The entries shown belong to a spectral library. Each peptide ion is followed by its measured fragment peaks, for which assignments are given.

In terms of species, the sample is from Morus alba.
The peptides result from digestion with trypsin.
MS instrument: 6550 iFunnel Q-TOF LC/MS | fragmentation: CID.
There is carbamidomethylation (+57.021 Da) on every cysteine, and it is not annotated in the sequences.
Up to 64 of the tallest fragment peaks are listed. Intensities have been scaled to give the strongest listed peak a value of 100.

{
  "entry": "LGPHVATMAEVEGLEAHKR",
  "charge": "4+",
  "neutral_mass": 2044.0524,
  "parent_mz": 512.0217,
  "ions": [[520.29, 100.0], [619.83, 81.1, "y11^2"], [86.10, 73.1, "L/I immonium"], [584.80, 67.8], [470.25, 55.7, "y8^2"], [405.73, 49.6, "y7^2"], [72.08, 47.3, "V immonium"], [102.05, 45.9], [56.05, 44.6], [134.99, 41.8], [519.79, 37.9, "y9^2"], [390.71, 36.3], [308.16, 36.2], [74.06, 33.3], [201.12, 33.1], [490.25, 32.4], [313.84, 31.4, "y8^3"], [640.35, 29.3, "y5"], [431.24, 28.8], [508.59, 28.6], [504.25, 28.1, "b10^2"], [199.10, 27.9], [575.31, 27.6, "y10-H2O^2"], [439.72, 27.5], [408.71, 26.8], [507.76, 26.5, "p-NH3^4"], [406.25, 26.3], [685.36, 26.0, "y12^2"], [113.94, 25.9], [87.09, 25.5], [658.37, 25.4, "b7-H2O"], [381.71, 25.1], [584.31, 25.1, "y10^2"], [808.42, 24.5], [175.12, 24.2, "y1"], [506.96, 23.6], [500.03, 23.6], [217.11, 22.7], [461.75, 22.7, "y8-NH3^2"], [413.56, 22.6, "y11^3"], [717.39, 22.5], [461.25, 22.2, "y8-H2O^2"], [462.24, 21.6], [602.32, 20.2], [104.05, 19.4, "M immonium"], [587.63, 19.4], [644.66, 18.9, "y18^3"], [676.38, 18.7, "b7"], [129.10, 18.5], [173.09, 18.4], [404.22, 18.1], [878.43, 17.9], [504.28, 17.7, "b5"], [568.78, 17.3], [347.67, 16.9], [417.72, 16.5], [110.07, 16.5, "H immonium"], [84.04, 16.2, "E-H2O immonium"], [626.31, 16.2], [507.51, 16.0, "p-H2O^4"], [939.50, 15.8, "y8"], [462.88, 15.5], [176.13, 15.3], [413.24, 15.3]]
}
Reliability: 0.99

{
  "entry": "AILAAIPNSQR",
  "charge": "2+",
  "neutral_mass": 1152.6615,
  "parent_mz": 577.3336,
  "ions": [[601.30, 100.0, "y5"], [70.07, 50.9, "P immonium"], [86.10, 44.5, "L/I immonium"], [785.43, 40.0, "y7"], [256.17, 35.2, "internal LAA"], [440.28, 31.3, "b5"], [157.13, 31.2, "a2"], [856.46, 26.1, "y8"], [553.37, 22.0, "b6"], [72.08, 19.7], [468.36, 19.7], [120.08, 18.5], [484.21, 18.0], [454.19, 17.9], [268.16, 17.5], [745.37, 17.2], [369.25, 16.3, "b4"], [351.96, 16.3], [499.26, 16.0], [541.92, 15.9], [969.57, 15.6], [485.28, 15.1, "y9^2"], [341.87, 14.6], [129.10, 14.5], [604.31, 14.3], [572.31, 14.3], [135.97, 14.2], [755.39, 14.1], [341.25, 13.5, "a4"], [674.98, 13.5], [683.34, 13.3], [395.27, 13.2], [507.88, 12.7], [785.90, 12.6], [298.21, 12.5, "b3"], [611.27, 12.0], [260.09, 11.8], [232.07, 11.8], [335.10, 11.7], [295.09, 11.6], [159.07, 11.6], [370.18, 11.1], [326.20, 10.9], [523.21, 10.9], [556.33, 10.5], [102.07, 10.4], [754.21, 10.1], [57.07, 10.1], [327.20, 10.1], [669.26, 10.0], [554.36, 9.9], [638.28, 9.8], [568.27, 9.7], [185.13, 9.6, "b2"], [84.08, 9.5], [736.29, 9.4], [429.24, 9.4], [694.33, 9.3], [715.31, 9.2], [738.36, 8.8], [757.83, 8.2], [337.18, 8.2], [445.14, 8.2], [460.69, 8.2]]
}
Reliability: 0.90

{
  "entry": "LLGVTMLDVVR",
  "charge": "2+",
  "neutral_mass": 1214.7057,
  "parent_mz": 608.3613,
  "ions": [[227.18, 100.0, "b2"], [833.46, 99.1, "y7"], [199.18, 92.4, "a2"], [989.54, 83.3, "y9"], [86.10, 59.4, "L/I immonium"], [284.20, 54.0, "b3"], [373.25, 51.5, "y3"], [383.26, 45.8, "b4"], [72.08, 44.5, "V immonium"], [558.33, 36.0], [601.36, 33.1, "y5"], [482.27, 33.0], [355.27, 32.8, "a4"], [515.55, 30.1], [365.18, 30.1], [577.34, 28.4], [299.14, 24.8], [197.12, 24.5], [702.28, 22.9], [360.09, 22.9], [70.07, 21.6], [603.76, 21.3], [268.16, 20.2], [228.18, 20.1], [354.00, 20.1], [417.24, 20.0, "y7^2"], [129.10, 19.3], [209.13, 19.3], [615.34, 18.5, "b6"], [632.30, 18.4], [131.11, 17.8], [636.37, 17.7], [732.42, 17.5, "y6"], [97.06, 17.3], [60.04, 17.2], [1102.62, 16.7, "y10"], [409.25, 16.5], [211.14, 16.4], [620.79, 15.6], [991.56, 15.6], [136.08, 15.1], [578.20, 15.1], [147.11, 14.9], [655.32, 14.8], [187.14, 14.7], [173.13, 14.6], [353.21, 14.6], [324.18, 14.4], [253.22, 14.1], [167.04, 14.1], [821.45, 13.4], [850.86, 13.4], [386.22, 13.3], [815.43, 13.2, "y7-H2O"], [175.12, 12.9, "y1"], [202.08, 12.9], [795.36, 12.4], [572.50, 12.3], [602.93, 12.2], [198.12, 12.0], [345.16, 11.9], [116.07, 11.9], [228.13, 11.8], [990.20, 11.6]]
}
Reliability: 0.99

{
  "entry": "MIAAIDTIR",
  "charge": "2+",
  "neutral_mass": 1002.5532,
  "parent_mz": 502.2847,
  "ions": [[217.14, 100.0, "a2"], [759.44, 79.5, "y7"], [245.13, 50.8, "b2"], [187.14, 38.2], [140.07, 35.0], [143.11, 28.2], [688.40, 26.0, "y6"], [580.30, 23.7], [387.20, 21.9, "b4"], [433.19, 21.5], [69.07, 21.1], [567.80, 20.9], [464.27, 20.8], [70.06, 20.4], [463.94, 20.3], [760.43, 19.6], [617.36, 18.8, "y5"], [211.14, 18.6], [588.81, 17.6], [104.05, 16.5, "M immonium"], [256.16, 16.2], [72.09, 15.6], [389.25, 15.4, "y3"], [86.09, 15.3], [197.13, 15.3], [310.20, 15.2], [539.28, 14.6], [183.15, 14.2], [696.87, 14.0], [72.08, 13.0], [660.84, 12.1], [674.87, 11.0], [143.08, 10.7], [487.29, 10.7], [287.68, 10.6], [567.29, 10.3], [335.03, 10.3], [415.07, 10.0], [645.34, 9.9], [599.24, 9.9], [872.52, 9.8, "y8"], [209.09, 9.6], [104.02, 9.6], [287.13, 9.2], [136.08, 8.8], [424.18, 8.6], [721.39, 8.3], [466.41, 8.3], [310.17, 8.1], [505.27, 8.1], [636.92, 7.9], [133.05, 7.6], [274.12, 7.5], [396.20, 7.4], [720.38, 7.2], [217.71, 7.1], [703.30, 6.8], [791.40, 6.8], [316.16, 6.8], [921.52, 6.8], [331.20, 6.5], [127.09, 6.4], [736.40, 6.4], [283.13, 6.2]]
}
Reliability: 0.99